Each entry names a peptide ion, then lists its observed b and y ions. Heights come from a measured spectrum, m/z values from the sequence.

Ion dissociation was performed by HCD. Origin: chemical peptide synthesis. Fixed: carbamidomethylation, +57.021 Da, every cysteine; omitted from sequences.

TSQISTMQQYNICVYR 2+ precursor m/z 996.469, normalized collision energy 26
175.119	10	y1
317.146	65	b3
338.182	43	y2
430.230	35	b4
437.251	11	y3
517.262	8	b5
597.281	76	y4
710.365	29	y5
749.350	9	b7
824.408	41	y6
877.408	7	b8
902.429	10	y14^2+
987.472	100	y7
1005.467	9	b9
1115.530	56	y8
1243.589	91	y9
1374.629	31	y10
1475.677	30	y11
1562.709	51	y12

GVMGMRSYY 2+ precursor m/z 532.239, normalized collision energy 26
157.097	22	b2
182.081	23	y1
288.138	5	b3
345.145	4	y2
454.194	55	y7^2+
476.200	1	b5
503.728	1	y8^2+
588.278	9	y4
632.301	3	b6
719.333	17	b7
776.340	100	y6
882.396	22	b8
907.380	100	y7

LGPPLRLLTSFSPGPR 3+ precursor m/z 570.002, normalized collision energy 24
171.113	15	b2
213.627	15	y4^2+
257.143	10	y5^2+
374.247	10	b7^2+
424.717	10	y8^2+
426.246	65	y4
430.789	20	b8^2+
481.313	15	b9^2+
524.829	10	b10^2+
641.880	20	b12^2+
660.346	25	y6
720.920	100	y13^2+
747.378	25	y7
769.446	70	y14^2+
797.957	80	y15^2+
848.426	35	y8
860.572	15	b8
961.619	10	b9
1048.651	5	b10

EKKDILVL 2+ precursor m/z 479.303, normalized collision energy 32
132.102	98	y1
231.170	89	y2
258.145	8	b2
364.221	11	b6^2+
386.240	7	b3
413.755	8	b7^2+
501.267	13	b4
614.351	38	b5
700.460	13	y6
727.435	100	b6
826.503	32	b7

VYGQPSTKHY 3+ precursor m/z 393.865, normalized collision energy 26
182.081	4	y1
263.139	6	b2
319.140	10	y2
366.687	41	y6^2+
430.717	2	y7^2+
447.235	2	y3
459.227	44	y8^2+
540.759	94	y9^2+
548.283	3	y4
635.315	5	y5
732.367	100	y6
917.448	4	y8